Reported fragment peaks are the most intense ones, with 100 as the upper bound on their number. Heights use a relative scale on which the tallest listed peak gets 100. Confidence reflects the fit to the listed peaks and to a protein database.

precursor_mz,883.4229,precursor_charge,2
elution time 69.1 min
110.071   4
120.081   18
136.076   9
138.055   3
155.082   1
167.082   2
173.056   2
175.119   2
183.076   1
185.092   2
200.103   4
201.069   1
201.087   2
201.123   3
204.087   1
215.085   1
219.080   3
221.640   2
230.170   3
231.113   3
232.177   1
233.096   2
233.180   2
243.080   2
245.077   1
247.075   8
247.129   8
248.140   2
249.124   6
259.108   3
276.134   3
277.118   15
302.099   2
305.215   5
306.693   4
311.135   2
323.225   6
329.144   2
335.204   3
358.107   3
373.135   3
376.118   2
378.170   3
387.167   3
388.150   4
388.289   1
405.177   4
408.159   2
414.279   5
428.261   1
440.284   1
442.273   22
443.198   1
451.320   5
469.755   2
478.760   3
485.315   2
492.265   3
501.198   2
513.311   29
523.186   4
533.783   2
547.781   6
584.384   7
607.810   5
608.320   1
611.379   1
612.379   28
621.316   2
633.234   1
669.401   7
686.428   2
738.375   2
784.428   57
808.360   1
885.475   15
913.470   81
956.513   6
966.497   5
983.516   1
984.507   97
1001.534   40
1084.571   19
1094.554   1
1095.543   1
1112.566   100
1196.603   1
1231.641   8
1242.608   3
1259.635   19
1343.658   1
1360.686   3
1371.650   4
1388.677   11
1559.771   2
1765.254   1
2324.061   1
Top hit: [+304.2071]-HAVGDEAQFEMDI
ID confidence: 99%
Runners-up: none close
Formula: C70[13C]7H117N17[15N]2O26S; Calculated mass: 1764.8313 Da; Precursor mass error: -0.1 ppm; Explained intensity: 82%; Bonds covered: 11 of 12; Source protein: Eukaryotic translation initiation factor 4E binding protein 2 (Eif4ebp2, A0A0G2K113); Location: 108-120; Taxon: Rattus norvegicus; Order not shown by the fragments: D12-I13
Identified fragments: 110.071 = Imm-H, 120.081 = Imm-F, 173.056 = internal GD, 183.076 = internal EA-H2O, 200.103 = internal AQ, 201.087 = internal EA, 219.080 = internal MD-CO, 245.077 = internal DE, 247.075 = internal MD, 247.129 = y2, 248.140 = internal QF-CO, 249.124 = internal FE-CO, 259.108 = internal FE-H2O, 276.134 = internal QF, 277.118 = internal FE, 302.099 = internal GDE, 305.215 = whole tag, 311.135 = internal EAQ-H2O, 329.144 = internal EAQ, 358.107 = internal EMD-H2O, 373.135 = internal GDEA, 376.118 = internal EMD, 378.170 = y3, 387.167 = internal QFE-H2O, 405.177 = internal QFE, 408.159 = internal FEM, 414.279 = a1, 442.273 = b1, 485.315 = a2, 513.311 = b2, 523.186 = internal FEMD, 547.781 = b8-H2O^2, 584.384 = a3, 612.379 = b3, 621.316 = b9-H2O^2, 669.401 = b4, 784.428 = b5, 885.475 = a6, 913.470 = b6, 956.513 = a7, 966.497 = b7-H2O, 984.507 = b7, 1084.571 = a8, 1094.554 = b8-H2O, 1095.543 = b8-NH3, 1112.566 = b8, 1231.641 = a9, 1242.608 = b9-NH3, 1259.635 = b9, 1360.686 = a10, 1371.650 = b10-NH3, 1388.677 = b10

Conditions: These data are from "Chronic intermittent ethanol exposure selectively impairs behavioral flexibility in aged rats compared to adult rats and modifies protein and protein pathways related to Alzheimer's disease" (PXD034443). The origin of the sample is Rattus norvegicus. Conditions of this sample: material: hippocampus; time: aged (70 weeks old at start); tmt mix: ethanol gavage and water gavage rats; fraction: 7. Digested with trypsin. Spectrometer: Q Exactive HF.